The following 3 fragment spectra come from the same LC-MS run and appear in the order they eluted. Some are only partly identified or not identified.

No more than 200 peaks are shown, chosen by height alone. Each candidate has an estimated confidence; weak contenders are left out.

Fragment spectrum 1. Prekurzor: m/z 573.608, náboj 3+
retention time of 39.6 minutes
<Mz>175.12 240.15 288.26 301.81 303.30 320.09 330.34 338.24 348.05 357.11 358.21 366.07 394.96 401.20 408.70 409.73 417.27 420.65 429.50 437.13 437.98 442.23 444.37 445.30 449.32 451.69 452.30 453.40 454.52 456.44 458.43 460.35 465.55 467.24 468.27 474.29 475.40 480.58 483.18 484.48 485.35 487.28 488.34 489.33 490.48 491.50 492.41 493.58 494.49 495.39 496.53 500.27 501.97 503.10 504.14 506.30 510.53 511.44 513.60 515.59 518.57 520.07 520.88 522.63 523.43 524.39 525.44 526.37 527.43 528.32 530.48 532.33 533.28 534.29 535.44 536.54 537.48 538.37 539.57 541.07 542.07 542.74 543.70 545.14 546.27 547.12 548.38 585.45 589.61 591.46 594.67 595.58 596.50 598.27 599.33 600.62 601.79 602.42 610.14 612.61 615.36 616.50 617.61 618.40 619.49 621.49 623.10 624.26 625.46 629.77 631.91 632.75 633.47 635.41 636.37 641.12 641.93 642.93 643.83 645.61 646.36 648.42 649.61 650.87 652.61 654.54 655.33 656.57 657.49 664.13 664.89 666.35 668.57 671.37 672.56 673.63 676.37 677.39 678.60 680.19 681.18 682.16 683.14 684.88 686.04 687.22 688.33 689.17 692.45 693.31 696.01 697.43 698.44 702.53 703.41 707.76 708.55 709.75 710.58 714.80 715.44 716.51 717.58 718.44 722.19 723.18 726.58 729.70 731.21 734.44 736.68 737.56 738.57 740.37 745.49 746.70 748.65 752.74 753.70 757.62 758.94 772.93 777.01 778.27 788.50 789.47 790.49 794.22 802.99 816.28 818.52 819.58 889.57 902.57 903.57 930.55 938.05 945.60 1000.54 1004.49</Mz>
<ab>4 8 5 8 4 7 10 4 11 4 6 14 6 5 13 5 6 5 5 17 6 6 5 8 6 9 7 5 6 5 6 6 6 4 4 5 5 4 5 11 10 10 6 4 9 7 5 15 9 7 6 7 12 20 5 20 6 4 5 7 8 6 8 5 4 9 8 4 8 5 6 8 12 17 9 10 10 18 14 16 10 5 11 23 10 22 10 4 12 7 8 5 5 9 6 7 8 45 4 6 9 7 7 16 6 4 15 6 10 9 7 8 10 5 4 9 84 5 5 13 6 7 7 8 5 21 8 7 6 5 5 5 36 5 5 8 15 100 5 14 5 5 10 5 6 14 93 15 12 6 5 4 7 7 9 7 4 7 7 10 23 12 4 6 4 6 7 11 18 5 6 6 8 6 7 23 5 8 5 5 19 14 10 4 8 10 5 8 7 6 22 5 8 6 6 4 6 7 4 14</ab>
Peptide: [Formyl]-SSYASQHSQLGQELR (prob. 0.80); alternatively SS[Formyl]YASQHSQLGQELR (prob. 0.05); alternatively S[Formyl]SYASQHSQLGQELR (prob. 0.05)
Fragment ions under the best match: y2 = 288.26, b3 = 366.07, y3 = 417.27, b4 = 437.13, b4 iso1 = 437.98, y9^2 = 534.29, y4 = 545.14, y4 iso1 = 546.27, y10^2 = 598.27, y5 = 602.42, y11^2 = 641.93, y12-H2O^2 = 668.57, y12^2 = 677.39, y6 = 715.44, y13^2 = 758.94, b14^2 = 772.93, y8 = 930.55, b9 = 1004.49

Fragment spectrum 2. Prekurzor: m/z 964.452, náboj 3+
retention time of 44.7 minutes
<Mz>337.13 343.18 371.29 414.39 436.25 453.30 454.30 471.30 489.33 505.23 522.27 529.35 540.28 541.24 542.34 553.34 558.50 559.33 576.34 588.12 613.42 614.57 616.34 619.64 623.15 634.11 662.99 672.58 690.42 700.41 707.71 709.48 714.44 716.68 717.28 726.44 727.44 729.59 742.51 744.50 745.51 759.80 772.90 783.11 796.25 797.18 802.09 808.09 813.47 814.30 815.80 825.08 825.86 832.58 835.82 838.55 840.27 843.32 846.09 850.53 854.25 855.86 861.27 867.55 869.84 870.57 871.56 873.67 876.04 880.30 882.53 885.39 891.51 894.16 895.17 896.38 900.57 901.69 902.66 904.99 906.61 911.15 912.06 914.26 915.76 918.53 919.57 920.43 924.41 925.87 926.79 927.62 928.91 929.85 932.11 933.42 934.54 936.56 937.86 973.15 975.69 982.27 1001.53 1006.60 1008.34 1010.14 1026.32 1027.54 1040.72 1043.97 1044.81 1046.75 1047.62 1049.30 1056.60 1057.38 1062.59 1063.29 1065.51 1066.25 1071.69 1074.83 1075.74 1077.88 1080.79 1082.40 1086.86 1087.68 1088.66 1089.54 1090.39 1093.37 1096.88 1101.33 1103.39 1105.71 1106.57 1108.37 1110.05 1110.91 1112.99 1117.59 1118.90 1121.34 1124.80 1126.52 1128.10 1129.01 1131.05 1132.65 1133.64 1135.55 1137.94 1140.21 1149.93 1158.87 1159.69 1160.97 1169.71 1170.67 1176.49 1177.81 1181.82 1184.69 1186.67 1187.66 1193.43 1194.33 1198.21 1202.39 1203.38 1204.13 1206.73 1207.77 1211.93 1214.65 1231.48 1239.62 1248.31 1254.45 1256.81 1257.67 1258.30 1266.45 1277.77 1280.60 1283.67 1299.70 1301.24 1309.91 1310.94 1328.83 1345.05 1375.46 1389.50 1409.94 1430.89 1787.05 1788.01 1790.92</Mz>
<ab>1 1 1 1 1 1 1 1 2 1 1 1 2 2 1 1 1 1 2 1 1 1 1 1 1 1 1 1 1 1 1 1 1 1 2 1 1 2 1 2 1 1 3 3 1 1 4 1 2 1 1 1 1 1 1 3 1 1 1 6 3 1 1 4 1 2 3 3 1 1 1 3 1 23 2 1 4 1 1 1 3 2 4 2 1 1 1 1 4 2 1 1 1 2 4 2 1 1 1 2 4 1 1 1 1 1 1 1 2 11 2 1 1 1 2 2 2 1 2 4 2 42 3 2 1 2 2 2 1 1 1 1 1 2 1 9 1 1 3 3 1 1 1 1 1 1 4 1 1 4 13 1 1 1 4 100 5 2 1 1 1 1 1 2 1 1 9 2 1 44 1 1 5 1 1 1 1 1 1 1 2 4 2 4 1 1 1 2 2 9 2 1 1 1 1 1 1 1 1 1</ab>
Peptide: SSVSQSPAPTYPSDSH[Carbamidomethyl]YTSLEQNVPR (prob. 0.50); alternatively SSVSQSPAPTYPSD[Carbamidomethyl]SHYTSLEQNVPR (prob. 0.20)
Fragment ions under the best match: b6 = 576.34, y20^3 = 772.90, y23^3 = 873.67, y15^2 = 894.16, y9 = 1043.97, y9 iso1 = 1044.81, y18^2 = 1074.83, b11 = 1105.71, b11 iso1 = 1106.57, y19^2 = 1110.05, y20^2 = 1158.87, y21-H2O^2 = 1193.43, y21^2 = 1202.39, y10 = 1206.73, y10 iso1 = 1207.77, y22^2 = 1266.45, y23^2 = 1309.91

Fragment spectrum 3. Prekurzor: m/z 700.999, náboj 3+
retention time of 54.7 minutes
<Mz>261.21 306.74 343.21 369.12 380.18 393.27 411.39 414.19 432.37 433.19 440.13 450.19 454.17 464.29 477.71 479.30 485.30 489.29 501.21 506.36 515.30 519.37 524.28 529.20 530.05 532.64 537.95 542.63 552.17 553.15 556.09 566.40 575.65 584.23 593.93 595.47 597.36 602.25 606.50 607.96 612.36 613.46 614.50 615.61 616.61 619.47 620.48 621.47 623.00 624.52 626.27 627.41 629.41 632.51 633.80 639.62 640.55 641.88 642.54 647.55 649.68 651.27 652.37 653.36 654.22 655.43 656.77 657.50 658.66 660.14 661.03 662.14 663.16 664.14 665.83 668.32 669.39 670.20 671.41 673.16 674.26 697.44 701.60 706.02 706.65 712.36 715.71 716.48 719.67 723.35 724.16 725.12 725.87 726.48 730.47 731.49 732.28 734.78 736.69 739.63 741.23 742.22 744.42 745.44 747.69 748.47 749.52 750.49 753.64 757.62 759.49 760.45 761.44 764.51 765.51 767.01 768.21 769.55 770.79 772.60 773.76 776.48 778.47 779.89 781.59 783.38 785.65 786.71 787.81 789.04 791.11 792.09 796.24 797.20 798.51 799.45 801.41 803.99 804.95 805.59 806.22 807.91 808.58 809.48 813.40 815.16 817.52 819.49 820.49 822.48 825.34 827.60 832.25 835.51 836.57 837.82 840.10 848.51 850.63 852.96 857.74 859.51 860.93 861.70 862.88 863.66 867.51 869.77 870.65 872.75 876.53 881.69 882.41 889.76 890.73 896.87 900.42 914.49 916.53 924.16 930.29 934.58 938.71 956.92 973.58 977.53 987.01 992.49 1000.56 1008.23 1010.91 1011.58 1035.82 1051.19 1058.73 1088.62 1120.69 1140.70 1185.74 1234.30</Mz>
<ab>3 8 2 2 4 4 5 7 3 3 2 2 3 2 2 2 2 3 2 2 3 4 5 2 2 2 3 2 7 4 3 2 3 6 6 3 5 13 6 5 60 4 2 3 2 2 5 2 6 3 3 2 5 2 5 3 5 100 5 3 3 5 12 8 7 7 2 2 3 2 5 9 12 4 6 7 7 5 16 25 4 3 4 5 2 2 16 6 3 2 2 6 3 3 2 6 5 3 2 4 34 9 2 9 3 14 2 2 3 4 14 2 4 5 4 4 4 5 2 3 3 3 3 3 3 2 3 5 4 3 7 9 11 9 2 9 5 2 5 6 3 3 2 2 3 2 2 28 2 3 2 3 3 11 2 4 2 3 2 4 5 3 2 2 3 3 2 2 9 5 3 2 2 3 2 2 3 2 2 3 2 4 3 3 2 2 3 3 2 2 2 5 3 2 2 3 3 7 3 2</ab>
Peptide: [Formyl]-STGSASTAGAPPSELFPGPGER (prob. 0.60); alternatively STGS[Formyl]ASTAGAPPSELFPGPGER (prob. 0.15); alternatively S[Formyl]TGSASTAGAPPSELFPGPGER (prob. 0.05)
Fragment ions under the best match: b5 = 432.37, b6 = 519.37, b7-H2O = 602.25, y6 = 612.36, y6 iso1 = 613.46, y12^2 = 641.88, b15-H2O^2 = 663.16, y15^2 = 741.23, b16^2 = 745.44, b9 = 748.47, b9 iso1 = 749.52, y7 = 759.49, y7 iso1 = 760.45, y16^2 = 792.09, b10 = 819.49, b10 iso1 = 820.49, y17^2 = 835.51, y10 = 1088.62, y11 = 1185.74

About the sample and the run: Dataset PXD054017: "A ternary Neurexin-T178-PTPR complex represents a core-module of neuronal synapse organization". The study covers Mus musculus and Rattus norvegicus. Experimental condition: material: brain membrane fraction; treatment: affinity purification with anti-RTN4R; method: Orbitrap Elite, CID top10. Protease for the digest: trypsin. Fragment m/z values are accurate only to about 0.5.